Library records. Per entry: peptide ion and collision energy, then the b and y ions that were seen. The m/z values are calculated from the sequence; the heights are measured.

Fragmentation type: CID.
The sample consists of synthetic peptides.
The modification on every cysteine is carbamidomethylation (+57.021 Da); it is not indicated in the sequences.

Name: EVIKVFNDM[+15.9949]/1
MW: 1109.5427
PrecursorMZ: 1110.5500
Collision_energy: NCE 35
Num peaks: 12
342.202 54 b3
395.123 29 y3
470.297 225 b4
542.192 118 y4
569.366 728 b5
641.260 208 y5
716.434 471 b6
769.355 456 y6
830.477 297 b7
882.439 327 y7
945.504 999 b8
981.507 71 y8

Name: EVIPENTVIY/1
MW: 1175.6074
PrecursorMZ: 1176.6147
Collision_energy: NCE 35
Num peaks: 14
342.202 8 b3
394.234 3 y3
439.255 6 b4
495.281 43 y4
568.298 12 b5
609.324 34 y5
682.341 25 b6
738.367 11 y6
783.388 148 b7
835.420 999 y7
882.457 913 b8
948.504 155 y8
995.541 827 b9
1047.572 1 y9

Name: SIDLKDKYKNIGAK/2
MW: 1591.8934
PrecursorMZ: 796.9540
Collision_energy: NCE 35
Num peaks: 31
275.171 103 y3
316.150 280 b3
388.255 117 y4
429.234 101 b4
461.279 5 y8^2
502.298 251 y5
518.793 15 y9^2
546.308 6 b9^2
557.329 41 b5
582.840 145 y10^2
603.330 33 b10^2
630.393 340 y6
639.382 999 y11^2
659.872 170 b11^2
672.356 379 b6
688.383 200 b12^2
696.896 551 y12^2
723.901 594 b13^2
753.438 62 y13^2
800.451 18 b7
921.552 592 y8
963.515 128 b8
1036.579 692 y9
1091.609 144 b9
1164.674 277 y10
1205.652 59 b10
1277.758 18 y11
1318.737 188 b11
1375.758 77 b12
1392.785 58 y12
1446.795 62 b13

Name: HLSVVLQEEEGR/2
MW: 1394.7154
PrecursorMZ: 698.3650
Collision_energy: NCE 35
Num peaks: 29
232.140 24 y2
251.150 317 b2
325.205 4 b6^2
338.182 42 b3
361.183 35 y3
374.167 4 y6^2
389.235 6 b7^2
437.251 63 b4
480.243 7 y8^2
490.226 76 y4
518.277 43 b9^2
536.319 117 b5
573.293 11 y10^2
582.798 19 b10^2
611.309 24 b11^2
619.268 107 y5
629.836 38 y11^2
649.403 142 b6
747.327 156 y6
777.462 58 b7
860.411 317 y7
906.504 54 b8
959.479 285 y8
1035.547 37 b9
1058.548 188 y9
1145.580 999 y10
1164.589 56 b10
1221.611 10 b11
1258.664 104 y11

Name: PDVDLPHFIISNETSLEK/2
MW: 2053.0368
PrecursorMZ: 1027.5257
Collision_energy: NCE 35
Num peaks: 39
312.155 32 b3
389.239 14 y3
427.182 186 b4
476.271 49 y4
540.266 182 b5
567.306 2 y10^2
574.311 4 b10^2
577.319 94 y5
637.319 21 b6
640.840 2 y11^2
706.362 36 y6
709.370 188 y12^2
739.370 15 b13^2
757.896 102 y13^2
774.378 119 b7
789.894 9 b14^2
820.405 78 y7
871.952 71 y15^2
907.437 351 y8
921.446 999 b8
921.486 999 y16^2
978.999 53 y17^2
1020.521 198 y9
1034.531 83 b9
1133.605 302 y10
1147.615 258 b10
1234.647 40 b11
1280.673 244 y11
1348.690 28 b12
1417.732 100 y12
1477.732 67 b13
1514.785 984 y13
1578.780 32 b14
1627.869 104 y14
1665.812 16 b15
1742.896 14 y15
1778.896 42 b16
1841.964 1 y16
1907.938 10 b17